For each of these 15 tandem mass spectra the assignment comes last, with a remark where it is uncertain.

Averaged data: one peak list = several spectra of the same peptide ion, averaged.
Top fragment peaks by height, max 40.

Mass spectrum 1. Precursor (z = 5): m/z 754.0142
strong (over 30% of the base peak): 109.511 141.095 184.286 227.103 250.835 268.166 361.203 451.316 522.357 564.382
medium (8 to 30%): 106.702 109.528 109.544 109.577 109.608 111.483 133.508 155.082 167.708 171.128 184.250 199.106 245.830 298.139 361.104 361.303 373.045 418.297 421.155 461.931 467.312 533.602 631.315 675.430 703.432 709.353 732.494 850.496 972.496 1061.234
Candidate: (+304.21)-LVGEFLEPTC(+57.02)VNPTFIINQPEIMSPLAK(+304.21)
How sure: uncertain
Fragment matches:
- y1, 451.316
- y2, 522.357
- y4, 732.494
- b1, 418.297
- b4, 703.432
- b5, 850.496
- a4, 675.430

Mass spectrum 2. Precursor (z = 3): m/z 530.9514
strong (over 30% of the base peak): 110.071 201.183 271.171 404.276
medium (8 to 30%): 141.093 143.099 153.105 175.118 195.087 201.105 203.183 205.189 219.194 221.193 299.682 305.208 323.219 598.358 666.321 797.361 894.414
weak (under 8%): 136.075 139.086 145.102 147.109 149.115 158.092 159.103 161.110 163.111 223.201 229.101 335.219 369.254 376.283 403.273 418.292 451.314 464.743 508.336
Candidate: (+304.21)-VHGVPMSTATMR
How sure: secure
Explained intensity: 60% | Cleavages seen: 7 of 11 | Species: Arabidopsis thaliana | Order not fixed by the main ion series: S7-M11
Fragment matches:
- y1, 175.118
- y6, 666.321
- y7, 797.361
- y8, 894.414
- b1, 404.276
- b2++, 271.171
- b3, 598.358
- b3++, 299.682
- y1-NH3, 158.092
- a1, 376.283
- internal HG, 195.087
- internal PM-CO, 201.105
- internal PM, 229.101
- immonium H, 110.071
- intact tag, 305.208

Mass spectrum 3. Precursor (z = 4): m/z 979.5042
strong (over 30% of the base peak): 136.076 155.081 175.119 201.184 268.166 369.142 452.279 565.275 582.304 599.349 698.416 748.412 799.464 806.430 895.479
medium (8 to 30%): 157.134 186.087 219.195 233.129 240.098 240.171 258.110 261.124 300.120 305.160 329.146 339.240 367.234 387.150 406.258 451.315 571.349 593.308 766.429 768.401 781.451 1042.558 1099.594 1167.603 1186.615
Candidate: (+304.21)-TIDNFFNETEQLAFNPGLVVPGIYYSDDK(+304.21)
How sure: uncertain
Fragment matches:
- y1, 451.315
- y4, 768.401
- b1, 406.258
- b4, 748.412
- b5, 895.479
- b6, 1042.558
- immonium Y, 136.076

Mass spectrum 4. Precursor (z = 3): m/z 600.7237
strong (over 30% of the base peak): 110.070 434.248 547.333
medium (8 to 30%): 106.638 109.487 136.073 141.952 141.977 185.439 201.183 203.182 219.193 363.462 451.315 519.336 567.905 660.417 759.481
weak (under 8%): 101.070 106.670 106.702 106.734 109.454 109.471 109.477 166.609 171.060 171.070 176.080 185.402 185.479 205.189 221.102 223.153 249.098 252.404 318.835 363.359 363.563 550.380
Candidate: (+304.21)-EILVQHLLVK(+304.21)
How sure: secure
Explained intensity: 50% | Cleavages seen: 6 of 9 | Species: Arabidopsis thaliana | Order not fixed by the main ion series: Q5-L8
Fragment matches:
- y1, 451.315
- y2, 550.380
- b1, 434.248
- b2, 547.333
- b3, 660.417
- b4, 759.481
- a2, 519.336
- immonium Q, 101.070
- immonium H, 110.070

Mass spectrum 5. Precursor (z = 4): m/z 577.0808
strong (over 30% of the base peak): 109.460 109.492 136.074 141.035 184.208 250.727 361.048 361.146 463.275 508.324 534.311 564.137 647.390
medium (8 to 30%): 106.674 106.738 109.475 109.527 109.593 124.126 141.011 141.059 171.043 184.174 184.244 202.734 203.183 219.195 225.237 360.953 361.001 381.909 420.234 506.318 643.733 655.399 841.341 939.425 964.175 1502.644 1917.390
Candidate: (+304.21)-TGALLLDGNTLNYFGK(+304.21)
How sure: probable
Explained intensity: 23% | Cleavages seen: 4 of 15 | Species: Arabidopsis thaliana | Order not fixed by the main ion series: T1-G2, L5-Y13, F14-K16
Fragment matches:
- y3, 655.399
- b2, 463.275
- b3, 534.311
- b4, 647.390
- a3, 506.318
- immonium Y, 136.074

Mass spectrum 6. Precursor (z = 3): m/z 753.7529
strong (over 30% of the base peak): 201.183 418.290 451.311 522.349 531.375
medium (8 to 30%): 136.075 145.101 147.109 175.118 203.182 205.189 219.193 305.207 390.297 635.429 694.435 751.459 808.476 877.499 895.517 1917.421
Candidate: (+304.21)-IIYGGSVN(+0.98)GGNSAELAK(+304.21)
How sure: favoured
Next best: (+304.21)-IIYGGSVNGGN(+0.98)SAELAK(+304.21) [outside chance]
Species: Arabidopsis thaliana
Fragment matches (top candidate):
- y1, 451.311
- y2, 522.349
- y3, 635.429
- b1, 418.290
- b2, 531.375
- b3, 694.435
- b4, 751.459
- b5, 808.476
- b6, 895.517
- b6-H2O, 877.499
- a1, 390.297
- immonium Y, 136.075
- intact tag, 305.207

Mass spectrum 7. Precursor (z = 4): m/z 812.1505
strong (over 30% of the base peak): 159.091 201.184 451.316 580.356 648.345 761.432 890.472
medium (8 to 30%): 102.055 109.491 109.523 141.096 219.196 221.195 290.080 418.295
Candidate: (+304.21)-LDDIEAC(+57.02)SAEC(+57.02)EVQIAEEWLEK(+304.21)
How sure: probable
Explained intensity: 70% | Cleavages seen: 6 of 21 | Order not fixed by the main ion series: A6-L20
Fragment matches:
- y1, 451.316
- y2, 580.356
- b1, 418.295
- b3, 648.345
- b4, 761.432
- b5, 890.472
- internal EC(+57.02), 290.080
- immonium E, 102.055
- immonium W, 159.091

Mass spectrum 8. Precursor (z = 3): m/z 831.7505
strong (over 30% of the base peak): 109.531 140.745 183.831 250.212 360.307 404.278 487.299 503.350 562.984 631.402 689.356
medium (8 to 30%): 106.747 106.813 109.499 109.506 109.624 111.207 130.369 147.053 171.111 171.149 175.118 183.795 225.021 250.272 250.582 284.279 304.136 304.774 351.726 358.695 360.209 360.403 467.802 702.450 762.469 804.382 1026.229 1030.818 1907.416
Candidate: (+304.21)-VVQAEATGAEDSGGIDSDLQAR
How sure: probable
Explained intensity: 28% | Cleavages seen: 8 of 21 | Species: Arabidopsis thaliana | Order not fixed by the main ion series: E5-I15, S17-D18, L19-A21
Fragment matches:
- y1, 175.118
- y4, 487.299
- y6, 689.356
- y7, 804.382
- b1, 404.278
- b2, 503.350
- b3, 631.402
- b4, 702.450

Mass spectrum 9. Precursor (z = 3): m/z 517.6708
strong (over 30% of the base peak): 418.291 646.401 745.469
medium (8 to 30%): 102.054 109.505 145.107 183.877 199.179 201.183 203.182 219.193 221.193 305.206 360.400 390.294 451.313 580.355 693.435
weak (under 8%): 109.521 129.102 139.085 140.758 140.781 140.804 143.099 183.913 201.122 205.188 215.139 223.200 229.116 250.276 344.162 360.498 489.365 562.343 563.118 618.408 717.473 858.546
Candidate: (+304.21)-LVEVLLEK(+304.21)
How sure: secure
Explained intensity: 63% | Cleavages seen: 6 of 7 | Species: Arabidopsis thaliana | Order not fixed by the main ion series: V2-E3
Fragment matches:
- y1, 451.313
- y2, 580.355
- y3, 693.435
- b1, 418.291
- b3, 646.401
- b4, 745.469
- b5, 858.546
- y2-H2O, 562.343
- a1, 390.294
- a2, 489.365
- a3, 618.408
- a4, 717.473
- internal VE-CO, 201.122
- internal VE, 229.116
- immonium E, 102.054
- intact tag, 305.206

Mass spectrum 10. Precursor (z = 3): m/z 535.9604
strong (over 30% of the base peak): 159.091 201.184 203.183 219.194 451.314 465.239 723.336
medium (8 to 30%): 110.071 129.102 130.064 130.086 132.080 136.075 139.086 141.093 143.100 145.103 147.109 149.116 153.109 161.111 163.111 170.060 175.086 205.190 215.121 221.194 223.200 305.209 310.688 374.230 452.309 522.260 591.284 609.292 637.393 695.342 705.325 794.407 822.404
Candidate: (+304.21)-C(+57.02)GSNVFWK(+304.21)
How sure: secure
Explained intensity: 45% | Cleavages seen: 7 of 7 | Species: Arabidopsis thaliana | Order not fixed by the main ion series: none
Fragment matches:
- y1, 451.314
- y2, 637.393
- b1, 465.239
- b2, 522.260
- b3, 609.292
- b4, 723.336
- b5, 822.404
- y2-NH3++, 310.688
- b3-H2O, 591.284
- b4-H2O, 705.325
- a4, 695.342
- a5, 794.407
- immonium W, 159.091
- intact tag, 305.209

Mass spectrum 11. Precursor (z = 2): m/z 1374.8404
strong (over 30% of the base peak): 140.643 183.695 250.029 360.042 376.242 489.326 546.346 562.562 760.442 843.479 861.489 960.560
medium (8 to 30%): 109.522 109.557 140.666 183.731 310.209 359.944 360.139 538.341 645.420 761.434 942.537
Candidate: (+304.21)-ALGVDTVPVLVGPVSYLLLSK(+304.21)
How sure: probable
Explained intensity: 55% | Cleavages seen: 8 of 20 | Species: Arabidopsis thaliana | Order not fixed by the main ion series: P8-L19, S20-K21
Fragment matches:
- y2, 538.341
- b1, 376.242
- b2, 489.326
- b3, 546.346
- b4, 645.420
- b5, 760.442
- b6, 861.489
- b7, 960.560
- b6-H2O, 843.479
- b7-H2O, 942.537
- internal PVL, 310.209
- b5 13C, 761.434

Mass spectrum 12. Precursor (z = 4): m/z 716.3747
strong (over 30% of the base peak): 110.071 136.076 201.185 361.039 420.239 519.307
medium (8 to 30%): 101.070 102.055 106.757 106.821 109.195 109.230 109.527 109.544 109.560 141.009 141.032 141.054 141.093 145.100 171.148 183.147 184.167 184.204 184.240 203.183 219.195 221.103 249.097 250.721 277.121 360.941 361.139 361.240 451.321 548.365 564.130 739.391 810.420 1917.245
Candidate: (+304.21)-DVYGAFEQYLGLEHADTTPK(+304.21)
How sure: probable
Explained intensity: 42% | Cleavages seen: 6 of 19 | Species: Arabidopsis thaliana | Order not fixed by the main ion series: Y3-G4, F6-T18
Fragment matches:
- y1, 451.321
- y2, 548.365
- b1, 420.239
- b2, 519.307
- b4, 739.391
- b5, 810.420
- immonium Q, 101.070
- immonium E, 102.055
- immonium H, 110.071
- immonium Y, 136.076

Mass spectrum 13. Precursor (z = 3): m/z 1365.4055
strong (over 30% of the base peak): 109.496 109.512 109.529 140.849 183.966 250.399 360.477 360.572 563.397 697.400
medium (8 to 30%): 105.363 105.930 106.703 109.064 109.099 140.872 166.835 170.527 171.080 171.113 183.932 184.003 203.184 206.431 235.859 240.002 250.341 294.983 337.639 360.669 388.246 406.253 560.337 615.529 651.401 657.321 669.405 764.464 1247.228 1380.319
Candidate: (+304.21)-TPGHPENFETPGIEVTTGPLGQGIANAVGLALAEK(+304.21)
How sure: uncertain
Fragment matches:
- y3, 651.401
- y4, 764.464
- b1, 406.253
- b3, 560.337
- b4, 697.400
- b9++, 657.321
- a4, 669.405

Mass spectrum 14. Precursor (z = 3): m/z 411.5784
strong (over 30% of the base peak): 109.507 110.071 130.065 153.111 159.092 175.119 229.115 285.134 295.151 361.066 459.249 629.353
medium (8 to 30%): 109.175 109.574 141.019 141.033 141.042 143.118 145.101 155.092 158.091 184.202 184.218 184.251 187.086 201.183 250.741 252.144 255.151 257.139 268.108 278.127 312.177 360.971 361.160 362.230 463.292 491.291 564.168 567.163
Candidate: (+304.21)-WLGLFHR
How sure: secure
Explained intensity: 49% | Cleavages seen: 5 of 6 | Species: Arabidopsis thaliana | Order not fixed by the main ion series: G3-L4
Fragment matches:
- y1, 175.119
- y2, 312.177
- y3, 459.249
- y5, 629.353
- b1, 491.291
- y1-NH3, 158.091
- y2-NH3, 295.151
- a1, 463.292
- internal FH-CO, 257.139
- internal FH, 285.134
- immonium H, 110.071
- immonium W, 159.092

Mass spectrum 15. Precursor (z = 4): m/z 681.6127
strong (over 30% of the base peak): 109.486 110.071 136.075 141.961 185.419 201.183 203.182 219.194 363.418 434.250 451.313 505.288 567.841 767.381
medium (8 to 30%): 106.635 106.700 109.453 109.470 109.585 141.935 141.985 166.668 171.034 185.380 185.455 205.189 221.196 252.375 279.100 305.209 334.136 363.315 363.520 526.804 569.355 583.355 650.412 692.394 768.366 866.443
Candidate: (+304.21)-EAFDVAYDNIYAFHLAQK(+304.21)
How sure: probable
Explained intensity: 36% | Cleavages seen: 6 of 17 | Species: Arabidopsis thaliana | Order not fixed by the main ion series: F3-D4, A6-L15, A16-Q17
Fragment matches:
- y1, 451.313
- y3, 650.412
- b1, 434.250
- b2, 505.288
- b4, 767.381
- b5, 866.443
- internal AFD, 334.136
- immonium H, 110.071
- immonium Y, 136.075
- intact tag, 305.209

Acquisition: Source species: Arabidopsis thaliana. The fragments were produced by HCD.